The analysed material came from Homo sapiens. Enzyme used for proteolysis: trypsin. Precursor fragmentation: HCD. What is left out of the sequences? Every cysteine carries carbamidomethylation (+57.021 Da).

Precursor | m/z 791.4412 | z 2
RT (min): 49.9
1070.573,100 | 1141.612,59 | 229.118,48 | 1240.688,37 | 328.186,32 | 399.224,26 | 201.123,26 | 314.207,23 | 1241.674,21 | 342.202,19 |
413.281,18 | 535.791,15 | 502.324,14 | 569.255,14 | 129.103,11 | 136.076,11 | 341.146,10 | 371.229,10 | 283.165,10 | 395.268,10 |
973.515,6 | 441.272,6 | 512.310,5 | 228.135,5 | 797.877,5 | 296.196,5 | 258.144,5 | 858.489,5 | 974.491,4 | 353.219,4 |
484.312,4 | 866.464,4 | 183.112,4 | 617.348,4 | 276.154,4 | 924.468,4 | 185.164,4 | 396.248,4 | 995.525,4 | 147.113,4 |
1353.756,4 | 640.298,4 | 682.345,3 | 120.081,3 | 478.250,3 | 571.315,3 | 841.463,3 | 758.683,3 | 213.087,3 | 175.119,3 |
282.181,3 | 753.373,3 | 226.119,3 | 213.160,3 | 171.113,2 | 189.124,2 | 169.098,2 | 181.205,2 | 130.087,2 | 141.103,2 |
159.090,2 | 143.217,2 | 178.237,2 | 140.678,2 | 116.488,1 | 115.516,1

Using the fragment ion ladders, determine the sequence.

Precursor: m/z 791.4412; charge: 2+; neutral mass: 1580.868 Da.

y series from the C-terminal end, starting value H2O + H+ (19.018):
y1 147.113: +128.095 = K
y2 276.154: +129.041 = E
y4 502.324: +226.170 = a gap consistent with L/I + L/I
y5 617.348: +115.024 = D
y7 858.489: +241.141 = a gap consistent with L/I + Q
y8 973.515: +115.026 = D
y9 1070.573: +97.058 = P
y10 1141.612: +71.039 = A
y11 1240.688: +99.076 = V
y12 1353.756: +113.068 = L/I
Taking the last y ion from MH+ leaves 228.12 = a gap consistent with D + L/I, or E + V

The b-ion series, read from the N-terminus, with a start of 1.007 (one proton):
b2 229.118: +228.111 = a gap consistent with D + L/I, or E + V, or M + P
b3 342.202: +113.084 = L/I
b4 441.272: +99.070 = V
b5 512.310: +71.038 = A

That gives <gap 228.111>LVAPD<gap 241.141>D<gap 226.170>EK; these steps do not settle the rest. L is written for L/I.

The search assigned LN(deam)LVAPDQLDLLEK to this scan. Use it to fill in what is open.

228.111: LN(deam), 228.111 by calculation
241.141: QL, 241.143 by calculation
226.170: LL, 226.168 by calculation
The peptide's calculated mass is 1580.866 Da.

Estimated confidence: 0.99
Fragment ions:
- 129.103: y1-H2O
- 130.087: y1-NH3
- 141.103: internal AP-CO
- 147.113: y1
- 169.098: internal AP
- 171.113: internal VA
- 185.164: internal LV-CO
- 201.123: a2
- 213.087: internal PD
- 213.160: internal LV
- 229.118: b2
- 258.144: y2-H2O
- 276.154: y2
- 314.207: a3
- 328.186: internal N(deam)LV
- 341.146: internal PDQ
- 342.202: b3
- 371.229: y3-H2O
- 399.224: internal N(deam)LVA
- 441.272: b4
- 484.312: y4-H2O
- 502.324: y4
- 512.310: b5
- 535.791: y9++
- 569.255: internal PDQLD
- 571.315: y10++
- 617.348: y5
- 682.345: internal PDQLDL
- 841.463: y7-NH3
- 858.489: y7
- 973.515: y8
- 1070.573: y9
- 1141.612: y10
- 1240.688: y11
- 1353.756: y12